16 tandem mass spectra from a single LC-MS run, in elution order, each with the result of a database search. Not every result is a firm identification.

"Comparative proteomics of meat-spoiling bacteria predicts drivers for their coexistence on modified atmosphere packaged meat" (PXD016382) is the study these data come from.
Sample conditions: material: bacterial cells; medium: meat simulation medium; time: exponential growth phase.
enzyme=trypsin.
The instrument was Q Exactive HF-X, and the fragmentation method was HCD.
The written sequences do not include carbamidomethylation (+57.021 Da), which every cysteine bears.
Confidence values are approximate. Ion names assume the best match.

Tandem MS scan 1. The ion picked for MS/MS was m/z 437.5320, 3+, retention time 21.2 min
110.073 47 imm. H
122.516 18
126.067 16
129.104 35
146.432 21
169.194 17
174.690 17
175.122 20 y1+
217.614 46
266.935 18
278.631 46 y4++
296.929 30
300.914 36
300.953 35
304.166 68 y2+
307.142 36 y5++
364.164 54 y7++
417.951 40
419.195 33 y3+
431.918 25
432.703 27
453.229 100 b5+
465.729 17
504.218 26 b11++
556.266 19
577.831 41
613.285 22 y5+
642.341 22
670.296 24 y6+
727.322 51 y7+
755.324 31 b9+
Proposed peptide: [-17.0265]-QRGAGMGGGHDER [secure]
Chemical formula: C50H79N21O19S | Mass error: +12.2 ppm | Share of listed intensity explained: 54% | Bonds covered: 8 of 12 | Order not fixed by the main ion series: Q1-G5

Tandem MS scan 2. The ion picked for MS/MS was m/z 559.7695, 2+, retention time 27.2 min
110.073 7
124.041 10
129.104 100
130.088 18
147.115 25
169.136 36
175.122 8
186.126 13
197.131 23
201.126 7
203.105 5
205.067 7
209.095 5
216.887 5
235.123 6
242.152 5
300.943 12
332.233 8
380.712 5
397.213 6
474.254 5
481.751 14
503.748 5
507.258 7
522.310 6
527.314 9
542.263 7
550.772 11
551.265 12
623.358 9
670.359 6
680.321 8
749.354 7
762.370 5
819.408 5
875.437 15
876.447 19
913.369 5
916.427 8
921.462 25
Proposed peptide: unidentified

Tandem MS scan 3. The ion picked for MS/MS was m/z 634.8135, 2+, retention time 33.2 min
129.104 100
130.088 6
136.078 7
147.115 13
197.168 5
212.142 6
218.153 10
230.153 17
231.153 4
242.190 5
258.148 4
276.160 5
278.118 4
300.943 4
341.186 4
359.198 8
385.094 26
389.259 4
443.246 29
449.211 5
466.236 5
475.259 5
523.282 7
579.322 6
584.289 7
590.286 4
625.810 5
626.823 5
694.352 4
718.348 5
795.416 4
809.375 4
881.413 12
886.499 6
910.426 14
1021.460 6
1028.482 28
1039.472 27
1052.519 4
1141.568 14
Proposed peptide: no reliable match

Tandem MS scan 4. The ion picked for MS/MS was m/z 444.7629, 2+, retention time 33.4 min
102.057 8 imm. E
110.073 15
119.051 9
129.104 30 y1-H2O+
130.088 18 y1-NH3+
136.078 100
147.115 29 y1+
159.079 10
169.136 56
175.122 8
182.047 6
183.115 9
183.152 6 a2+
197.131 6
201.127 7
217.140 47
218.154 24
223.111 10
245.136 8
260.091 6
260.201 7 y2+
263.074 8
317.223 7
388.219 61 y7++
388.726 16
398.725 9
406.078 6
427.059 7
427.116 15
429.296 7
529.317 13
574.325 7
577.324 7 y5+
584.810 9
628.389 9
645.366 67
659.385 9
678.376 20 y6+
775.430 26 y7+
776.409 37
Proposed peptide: IPTETSLK [probable]
Chemical formula: C39H69N9O14 | Mass error: +16.7 ppm | Share of listed intensity explained: 28% | Bonds covered: 5 of 7 | Protein's organism: Carnobacterium maltaromaticum | Order not fixed by the main ion series: E4-S6

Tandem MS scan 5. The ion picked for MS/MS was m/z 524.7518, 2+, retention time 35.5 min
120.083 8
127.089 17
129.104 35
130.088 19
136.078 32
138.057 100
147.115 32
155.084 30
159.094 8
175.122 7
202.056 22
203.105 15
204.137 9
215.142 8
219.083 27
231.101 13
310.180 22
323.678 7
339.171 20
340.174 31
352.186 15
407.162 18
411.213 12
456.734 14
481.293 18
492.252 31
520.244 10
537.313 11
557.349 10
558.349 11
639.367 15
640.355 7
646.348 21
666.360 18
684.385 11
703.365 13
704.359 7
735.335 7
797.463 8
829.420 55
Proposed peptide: not identified

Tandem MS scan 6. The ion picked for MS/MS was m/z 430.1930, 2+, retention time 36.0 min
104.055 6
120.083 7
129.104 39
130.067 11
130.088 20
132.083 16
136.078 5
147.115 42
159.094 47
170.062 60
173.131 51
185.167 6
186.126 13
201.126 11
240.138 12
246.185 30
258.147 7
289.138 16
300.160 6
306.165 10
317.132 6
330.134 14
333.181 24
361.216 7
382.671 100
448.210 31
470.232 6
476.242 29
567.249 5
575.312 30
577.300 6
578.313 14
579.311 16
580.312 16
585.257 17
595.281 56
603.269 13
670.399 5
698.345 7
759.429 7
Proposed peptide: no reliable match

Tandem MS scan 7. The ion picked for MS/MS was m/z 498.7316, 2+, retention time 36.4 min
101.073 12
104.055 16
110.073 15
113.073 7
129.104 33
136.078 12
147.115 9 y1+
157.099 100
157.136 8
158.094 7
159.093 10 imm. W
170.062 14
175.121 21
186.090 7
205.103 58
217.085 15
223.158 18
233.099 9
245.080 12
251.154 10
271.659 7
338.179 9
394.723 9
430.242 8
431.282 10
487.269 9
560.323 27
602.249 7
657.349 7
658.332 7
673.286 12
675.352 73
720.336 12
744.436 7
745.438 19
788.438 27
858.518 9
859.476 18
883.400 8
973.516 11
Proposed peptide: WENSFGEK [outside chance]

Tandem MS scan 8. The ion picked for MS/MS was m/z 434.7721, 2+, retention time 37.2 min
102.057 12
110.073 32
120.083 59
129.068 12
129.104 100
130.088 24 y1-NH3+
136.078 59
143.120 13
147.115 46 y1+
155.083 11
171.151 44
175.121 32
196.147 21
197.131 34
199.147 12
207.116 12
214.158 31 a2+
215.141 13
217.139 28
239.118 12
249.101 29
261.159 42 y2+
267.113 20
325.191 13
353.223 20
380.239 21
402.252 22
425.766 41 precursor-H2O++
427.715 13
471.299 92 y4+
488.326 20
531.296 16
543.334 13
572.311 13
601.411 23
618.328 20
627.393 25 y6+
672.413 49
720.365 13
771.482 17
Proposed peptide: QIGVPINK [favoured]

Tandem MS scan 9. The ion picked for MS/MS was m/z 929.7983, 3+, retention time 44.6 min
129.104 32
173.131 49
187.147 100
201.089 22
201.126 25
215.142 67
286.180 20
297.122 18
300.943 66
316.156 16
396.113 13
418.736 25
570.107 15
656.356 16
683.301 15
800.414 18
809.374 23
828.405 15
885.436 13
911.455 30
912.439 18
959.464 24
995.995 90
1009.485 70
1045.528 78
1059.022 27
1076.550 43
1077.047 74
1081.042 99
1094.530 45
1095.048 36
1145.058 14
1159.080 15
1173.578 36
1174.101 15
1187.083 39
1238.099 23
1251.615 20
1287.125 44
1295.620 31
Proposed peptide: unidentified

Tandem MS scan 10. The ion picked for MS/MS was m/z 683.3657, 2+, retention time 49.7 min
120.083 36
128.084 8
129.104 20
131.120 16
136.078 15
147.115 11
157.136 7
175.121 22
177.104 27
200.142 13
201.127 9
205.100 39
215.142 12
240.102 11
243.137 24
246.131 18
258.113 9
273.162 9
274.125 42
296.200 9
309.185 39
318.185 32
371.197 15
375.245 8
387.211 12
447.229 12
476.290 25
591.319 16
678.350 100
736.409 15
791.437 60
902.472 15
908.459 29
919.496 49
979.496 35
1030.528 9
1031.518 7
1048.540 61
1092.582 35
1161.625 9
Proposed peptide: unidentified

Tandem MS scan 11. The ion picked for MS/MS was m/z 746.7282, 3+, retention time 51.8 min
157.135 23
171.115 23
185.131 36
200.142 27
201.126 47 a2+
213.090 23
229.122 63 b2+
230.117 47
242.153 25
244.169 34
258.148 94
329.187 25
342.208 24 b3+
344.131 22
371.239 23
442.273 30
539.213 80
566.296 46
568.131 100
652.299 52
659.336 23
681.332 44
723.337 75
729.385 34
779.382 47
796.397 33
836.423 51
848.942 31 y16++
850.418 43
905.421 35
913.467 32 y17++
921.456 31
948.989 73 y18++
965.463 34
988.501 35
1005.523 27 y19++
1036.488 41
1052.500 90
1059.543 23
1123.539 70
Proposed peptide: DLIAEGIDIHGLAESTADRNK [uncertain]
Likely interfering peptide: SGLLASEIALGCM[+15.9949]R [z=2] - b3+ = 258.148, b5+ = 442.273, y4+ = 539.213, y5+ = 652.299, y6+ = 723.337, y7+ = 836.423, y8+ = 965.463, y9+ = 1052.500, y10+ = 1123.539

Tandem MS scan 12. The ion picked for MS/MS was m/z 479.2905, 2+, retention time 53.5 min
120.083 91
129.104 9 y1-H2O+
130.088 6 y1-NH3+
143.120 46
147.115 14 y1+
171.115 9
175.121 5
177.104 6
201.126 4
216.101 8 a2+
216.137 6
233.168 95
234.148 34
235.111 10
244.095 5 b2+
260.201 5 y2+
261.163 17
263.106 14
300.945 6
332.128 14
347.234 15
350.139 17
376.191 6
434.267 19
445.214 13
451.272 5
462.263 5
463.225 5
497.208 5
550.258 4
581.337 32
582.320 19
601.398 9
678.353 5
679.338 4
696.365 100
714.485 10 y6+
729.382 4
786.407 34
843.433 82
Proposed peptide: NEDIILLK [uncertain]

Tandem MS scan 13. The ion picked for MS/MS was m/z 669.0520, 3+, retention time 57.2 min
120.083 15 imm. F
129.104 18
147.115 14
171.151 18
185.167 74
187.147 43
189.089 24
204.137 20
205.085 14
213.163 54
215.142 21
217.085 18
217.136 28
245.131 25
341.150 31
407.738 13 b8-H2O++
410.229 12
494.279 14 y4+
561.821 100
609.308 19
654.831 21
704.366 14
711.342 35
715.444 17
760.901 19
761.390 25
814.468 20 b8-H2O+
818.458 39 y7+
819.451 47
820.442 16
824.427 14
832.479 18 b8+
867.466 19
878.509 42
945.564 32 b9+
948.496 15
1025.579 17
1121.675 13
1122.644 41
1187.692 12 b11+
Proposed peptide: RVAFITGSLLEPINGVYR [uncertain]

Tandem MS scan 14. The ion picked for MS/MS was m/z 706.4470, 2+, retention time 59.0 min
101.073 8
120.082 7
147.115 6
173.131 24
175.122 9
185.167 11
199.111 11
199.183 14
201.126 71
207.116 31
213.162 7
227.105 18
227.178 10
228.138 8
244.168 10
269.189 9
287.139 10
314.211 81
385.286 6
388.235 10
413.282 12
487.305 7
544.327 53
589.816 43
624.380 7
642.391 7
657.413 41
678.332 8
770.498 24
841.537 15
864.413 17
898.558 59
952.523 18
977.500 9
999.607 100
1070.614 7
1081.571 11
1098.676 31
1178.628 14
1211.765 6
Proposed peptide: not identified

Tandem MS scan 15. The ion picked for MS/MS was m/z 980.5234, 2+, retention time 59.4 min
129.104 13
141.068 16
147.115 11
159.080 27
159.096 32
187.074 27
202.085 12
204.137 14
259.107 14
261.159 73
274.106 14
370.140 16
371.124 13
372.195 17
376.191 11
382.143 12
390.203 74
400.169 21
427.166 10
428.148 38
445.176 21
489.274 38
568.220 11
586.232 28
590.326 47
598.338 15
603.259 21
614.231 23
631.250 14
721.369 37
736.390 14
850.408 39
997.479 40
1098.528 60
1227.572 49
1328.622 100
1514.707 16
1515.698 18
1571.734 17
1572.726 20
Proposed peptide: no peptide assigned

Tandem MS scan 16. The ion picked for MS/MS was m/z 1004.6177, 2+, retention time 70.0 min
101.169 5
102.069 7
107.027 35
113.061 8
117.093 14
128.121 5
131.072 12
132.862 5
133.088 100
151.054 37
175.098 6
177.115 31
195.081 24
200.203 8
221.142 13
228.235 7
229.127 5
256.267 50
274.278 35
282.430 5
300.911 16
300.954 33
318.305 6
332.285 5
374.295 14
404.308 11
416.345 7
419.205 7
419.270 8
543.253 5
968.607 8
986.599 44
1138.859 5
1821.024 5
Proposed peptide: no peptide assigned